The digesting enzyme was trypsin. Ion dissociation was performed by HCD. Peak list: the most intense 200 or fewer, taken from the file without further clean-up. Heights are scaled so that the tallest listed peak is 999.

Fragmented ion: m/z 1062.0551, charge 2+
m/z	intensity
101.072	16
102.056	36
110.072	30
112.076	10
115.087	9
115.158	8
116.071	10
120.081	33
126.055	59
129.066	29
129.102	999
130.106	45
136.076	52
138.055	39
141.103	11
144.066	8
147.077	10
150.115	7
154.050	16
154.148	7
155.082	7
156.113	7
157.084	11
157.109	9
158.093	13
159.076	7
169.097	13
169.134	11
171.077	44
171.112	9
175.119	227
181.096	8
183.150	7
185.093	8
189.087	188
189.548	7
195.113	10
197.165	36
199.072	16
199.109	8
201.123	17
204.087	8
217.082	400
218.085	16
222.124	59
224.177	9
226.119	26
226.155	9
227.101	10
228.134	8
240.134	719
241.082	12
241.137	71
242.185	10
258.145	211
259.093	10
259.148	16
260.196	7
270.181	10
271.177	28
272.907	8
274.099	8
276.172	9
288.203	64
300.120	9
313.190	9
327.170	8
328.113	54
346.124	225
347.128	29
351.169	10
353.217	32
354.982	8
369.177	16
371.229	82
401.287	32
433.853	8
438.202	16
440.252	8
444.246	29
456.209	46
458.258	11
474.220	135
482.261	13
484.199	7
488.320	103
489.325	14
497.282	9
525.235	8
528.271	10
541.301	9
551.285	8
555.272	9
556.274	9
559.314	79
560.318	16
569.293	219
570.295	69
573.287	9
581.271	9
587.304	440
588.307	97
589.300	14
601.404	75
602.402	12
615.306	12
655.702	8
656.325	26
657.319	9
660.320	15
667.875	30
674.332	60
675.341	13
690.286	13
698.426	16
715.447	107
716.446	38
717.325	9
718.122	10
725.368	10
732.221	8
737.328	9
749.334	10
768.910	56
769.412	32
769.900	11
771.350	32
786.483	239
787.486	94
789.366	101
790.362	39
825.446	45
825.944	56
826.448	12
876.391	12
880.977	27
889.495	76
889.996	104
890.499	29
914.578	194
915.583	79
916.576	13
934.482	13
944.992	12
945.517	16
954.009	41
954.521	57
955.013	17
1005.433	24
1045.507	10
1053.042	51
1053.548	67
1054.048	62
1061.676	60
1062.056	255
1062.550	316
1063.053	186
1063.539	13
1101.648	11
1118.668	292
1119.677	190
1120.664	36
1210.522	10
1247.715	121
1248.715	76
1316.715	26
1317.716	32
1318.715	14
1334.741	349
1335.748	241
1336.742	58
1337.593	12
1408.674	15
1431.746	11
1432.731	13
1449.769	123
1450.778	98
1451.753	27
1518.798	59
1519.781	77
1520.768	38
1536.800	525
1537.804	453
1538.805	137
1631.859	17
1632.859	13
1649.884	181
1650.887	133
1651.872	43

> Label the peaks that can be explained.
175.119 y1 +R | 288.203 y2 +L | 401.287 y3 +L | 488.320 y4 +S | 601.404 y5 +L | 715.447 y6 +N | 786.483 y7 +A | 914.578 y8 +K | 1118.668 y10 +GF | 1247.715 y11 +E | 1334.741 y12 +S | 667.875 y12++ | 1449.769 y13 +D | 1536.800 y14 +S | 768.910 y14++ | 1649.884 y15 +I | 825.446 y15++ | 889.495 y16++ +K | 954.009 y17++ +E | 217.082 b2 +SE | 346.124 b3 +E | 474.220 b4 +K | 587.304 b5 +I | 674.332 b6 +S | 789.366 b7 +D | 876.391 b8 +S | 1005.433 b9 +E | 157.109 y1-H2O | 158.093 y1-NH3 | 271.177 y2-NH3 | 698.426 y6-NH3 | 1101.648 y10-NH3 | 1317.716 y12-NH3 | 1432.731 y13-NH3 | 1518.798 y14-H2O | 1519.781 y14-NH3 | 880.977 y16-NH3++ | 199.072 b2-H2O | 328.113 b3-H2O | 456.209 b4-H2O | 569.293 b5-H2O | 656.325 b6-H2O | 771.350 b7-H2O | 189.087 a2 | 1053.042 precursor-H2O++ | 1062.056 precursor++ | 201.123 internal IS | 228.134 internal NL | 240.134 internal EK-H2O | 241.082 internal EE-H2O | 242.185 internal KI | 258.145 internal EK | 259.093 internal EE | 276.172 internal FK | 353.217 internal EKI-H2O | 371.229 internal EKI | 444.246 internal KISD | 458.258 internal EKIS | 102.056 Imm-E | 120.081 Imm-F | 218.085 b2 13C | 241.137 internal EK-H2O 13C | 259.148 internal EK 13C | 347.128 b3 13C | 489.325 y4 13C | 570.295 b5-H2O 13C | 588.307 b5 13C | 602.402 y5 13C | 675.341 b6 13C | 716.446 y6 13C | 769.412 y14++ 13C | 787.486 y7 13C | 825.944 y15++ 13C | 826.448 y15++ 13C2 | 889.996 y16++ 13C | 890.499 y16++ 13C2 | 915.583 y8 13C | 1053.548 precursor-H2O++ 13C | 1054.048 precursor-H2O++ 13C2 | 1062.550 precursor++ 13C | 1063.053 precursor++ 13C2 | 1119.677 y10 13C | 1248.715 y11 13C | 1318.715 y12-NH3 13C | 1335.748 y12 13C | 1336.742 y12 13C2 | 1450.778 y13 13C | 1537.804 y14 13C | 1538.805 y14 13C2 | 1650.887 y15 13C

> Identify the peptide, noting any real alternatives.
SEEKISDSEGFKANLSLLR, 99%

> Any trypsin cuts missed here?
2 (after K4 and K12).

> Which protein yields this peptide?
Splicing factor, proline- and glutamine-rich (SFPQ, P23246), residues 268 to 286.

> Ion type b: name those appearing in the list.
b2, b3, b4, b5, b6, b7, b8 and b9.